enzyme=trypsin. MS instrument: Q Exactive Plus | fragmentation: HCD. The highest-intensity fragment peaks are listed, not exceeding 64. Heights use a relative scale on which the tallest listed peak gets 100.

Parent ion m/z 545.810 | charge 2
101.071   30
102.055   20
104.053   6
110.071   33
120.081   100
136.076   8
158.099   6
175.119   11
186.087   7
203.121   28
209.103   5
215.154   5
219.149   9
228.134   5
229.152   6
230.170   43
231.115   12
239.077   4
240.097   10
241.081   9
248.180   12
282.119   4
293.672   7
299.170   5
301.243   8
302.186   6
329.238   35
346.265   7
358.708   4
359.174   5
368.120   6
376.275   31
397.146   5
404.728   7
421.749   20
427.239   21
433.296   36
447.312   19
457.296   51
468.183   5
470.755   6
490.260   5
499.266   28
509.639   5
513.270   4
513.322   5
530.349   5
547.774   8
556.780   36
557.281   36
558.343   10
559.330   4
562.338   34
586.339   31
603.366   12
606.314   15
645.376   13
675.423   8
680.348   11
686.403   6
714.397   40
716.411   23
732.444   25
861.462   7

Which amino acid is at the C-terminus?
Lysine (K).

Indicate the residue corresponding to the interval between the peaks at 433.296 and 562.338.
Spacing 129.042 -> glutamate (E), residue mass 129.043.

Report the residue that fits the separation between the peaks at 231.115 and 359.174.
Observed difference: 128.059. Matching residue: glutamine (Q). Residue mass: 128.059.

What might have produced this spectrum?
  MVQGLEGK(+229.16) | high, 99%

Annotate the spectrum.
230.170 is tag ion | 433.296 is y2 | 562.338 is y3 | 376.275 is y1 | 101.071 is immonium Q | 203.121 is a2 | 732.444 is y5 | 102.055 is immonium E | 421.749 is y6-H2O^2+ | 231.115 is b2 | 675.423 is y4 | 104.053 is immonium M | 359.174 is b3